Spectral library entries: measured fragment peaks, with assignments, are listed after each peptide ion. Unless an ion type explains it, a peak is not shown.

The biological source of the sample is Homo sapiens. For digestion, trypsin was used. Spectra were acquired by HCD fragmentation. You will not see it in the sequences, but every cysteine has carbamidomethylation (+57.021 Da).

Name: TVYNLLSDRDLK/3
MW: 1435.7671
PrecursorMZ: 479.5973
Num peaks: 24
129.102 19 y1-H2O
130.086 5 y1-NH3
136.076 30 imm(Y)
147.113 14 y1
173.128 100 a2
183.113 4 b2-H2O
200.139 5 int. NL-CO
201.123 21 b2
228.134 3 int. NL
242.186 2 y2-H2O
260.197 20 y2
278.113 20 int. YN
391.198 7 int. YNL
423.738 3 y7(2+)
531.326 3 y4
537.301 11 y9(2+)
610.317 3 y10-NH3(2+)
618.833 46 y10(2+)
646.354 2 y5
668.366 4 y11(2+)
733.384 12 y6
846.468 12 y7
959.551 6 y8
1073.603 2 y9
Posterior probability: 99%